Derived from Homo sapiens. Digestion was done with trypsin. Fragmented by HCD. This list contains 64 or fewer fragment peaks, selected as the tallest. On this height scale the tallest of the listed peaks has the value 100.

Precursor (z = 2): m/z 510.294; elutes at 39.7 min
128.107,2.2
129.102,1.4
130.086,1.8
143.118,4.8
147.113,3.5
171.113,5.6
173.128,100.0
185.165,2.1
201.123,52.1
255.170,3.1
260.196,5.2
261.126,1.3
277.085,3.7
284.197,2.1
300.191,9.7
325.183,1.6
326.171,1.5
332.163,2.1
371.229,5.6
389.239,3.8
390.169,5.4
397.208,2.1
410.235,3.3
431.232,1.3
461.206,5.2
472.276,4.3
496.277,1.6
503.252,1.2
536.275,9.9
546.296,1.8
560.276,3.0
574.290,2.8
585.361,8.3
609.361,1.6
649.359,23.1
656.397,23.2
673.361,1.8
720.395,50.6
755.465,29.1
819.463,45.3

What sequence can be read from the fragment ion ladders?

Given a precursor m/z of 510.294 and a charge of 2+, the neutral mass equals 1018.573 Da.

y-ion series, C-terminus onward, starting at 19.018 (water plus a proton):
y1 147.113: +128.095 = K
y2 260.196: +113.083 = L/I
y3 389.239: +129.043 = E
y4 536.275: +147.036 = M(+15.99)
y5 649.359: +113.084 = L/I
y6 720.395: +71.036 = A
y7 819.463: +99.068 = V
MH+ - last y ion: 200.12 = a gap consistent with L/I + S, or T + V

For the b series, read from the N-terminus and start from a proton (1.007):
b2 201.123: +200.116 = a gap consistent with L/I + S, or T + V
b3 300.191: +99.068 = V
b4 371.229: +71.038 = A

Putting the steps together: (200.116 Da)VALM[Oxidation]ELK. This is not a full sequence. Any L could be I.

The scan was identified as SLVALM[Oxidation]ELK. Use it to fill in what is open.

- SL: calculated 200.116, observed 200.116
The whole peptide comes to 1018.573 Da, against 1018.573 measured.

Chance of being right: 0.99
Peaks accounted for:
147.113  y1
260.196  y2
389.239  y3
536.275  y4
649.359  y5
325.183  y5^2+
720.395  y6
819.463  y7
410.235  y7^2+
201.123  b2
300.191  b3
371.229  b4
129.102  y1-H2O
130.086  y1-NH3
472.276  y4-CH4SO
585.361  y5-CH4SO
656.397  y6-CH4SO
755.465  y7-CH4SO
173.128  a2
143.118  internal-VA-CO
171.113  internal-VA
261.126  internal-LM[Oxidation]
277.085  internal-M[Oxidation]E
284.197  internal-LVA
332.163  internal-ALM[Oxidation]
390.169  internal-LM[Oxidation]E
431.232  internal-VALM[Oxidation]
461.206  internal-ALM[Oxidation]E
503.252  internal-LM[Oxidation]EL